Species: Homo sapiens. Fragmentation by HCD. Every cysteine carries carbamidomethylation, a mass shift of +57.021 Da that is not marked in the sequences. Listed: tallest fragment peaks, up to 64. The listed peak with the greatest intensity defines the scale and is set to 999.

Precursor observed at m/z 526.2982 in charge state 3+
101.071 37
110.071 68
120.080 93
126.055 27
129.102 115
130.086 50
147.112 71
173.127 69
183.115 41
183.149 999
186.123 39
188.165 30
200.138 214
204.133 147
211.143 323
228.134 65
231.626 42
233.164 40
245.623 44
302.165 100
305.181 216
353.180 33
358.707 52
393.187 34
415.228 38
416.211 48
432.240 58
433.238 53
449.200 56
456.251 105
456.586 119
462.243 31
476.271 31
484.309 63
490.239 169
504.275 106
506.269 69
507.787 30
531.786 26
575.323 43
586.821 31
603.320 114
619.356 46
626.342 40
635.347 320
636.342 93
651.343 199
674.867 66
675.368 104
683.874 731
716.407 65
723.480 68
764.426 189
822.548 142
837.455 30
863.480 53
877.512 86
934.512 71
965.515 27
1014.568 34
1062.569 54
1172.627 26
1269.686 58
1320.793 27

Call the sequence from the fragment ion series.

The precursor has m/z 526.2982 and charge 3+, which gives a neutral mass of 1575.873 Da.

Here is the y series, read from the C-terminus and starting from water plus a proton (19.018):
y1 147.112: +128.094 = K
y2 204.133: +57.021 = G
y3 305.181: +101.048 = T
y4 433.238: +128.057 = Q
y5 504.275: +71.037 = A
y6 651.343: +147.068 = F
y7 764.426: +113.083 = L/I
y8 877.512: +113.086 = L/I
y9 1014.568: +137.056 = H
y11 1172.627: +158.059 = maybe A + S, or G + T; order not shown
y12 1269.686: +97.059 = P
Last y ion to MH+: 307.19 = a stretch of undetermined residues

These steps get as far as (307.19 Da)P(158.059 Da)HLLFAQTGK, leaving the gaps open. I and L are not distinguished.

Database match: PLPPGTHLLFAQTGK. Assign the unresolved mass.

307.19: PLP, 307.190 by calculation
158.059: GT, 158.069 by calculation
Whole peptide: calculated 1575.877 Da, measured 1575.873.

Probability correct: 0.99
Fragment assignments: 147.112 = y1, 204.133 = y2, 305.181 = y3, 433.238 = y4, 504.275 = y5, 651.343 = y6, 764.426 = y7, 877.512 = y8, 1014.568 = y9, 507.787 = y9^2, 1172.627 = y11, 586.821 = y11^2, 1269.686 = y12, 635.347 = y12^2, 683.874 = y13^2, 456.251 = y13^3, 211.143 = b2, 129.102 = y1-18, 130.086 = y1-17, 186.123 = y2-18, 415.228 = y4-18, 416.211 = y4-17, 626.342 = y12-18^2, 674.867 = y13-18^2, 183.149 = a2, 353.180 = int PPGT, 393.187 = int PGTH, 490.239 = int PPGTH, 506.269 = int PGTHL, 603.320 = int PPGTHL, 619.356 = int PGTHLL, 101.071 = immonium Q, 110.071 = immonium H, 120.080 = immonium F, 456.586 = y13^3 13C, 675.368 = y13-18^2 13C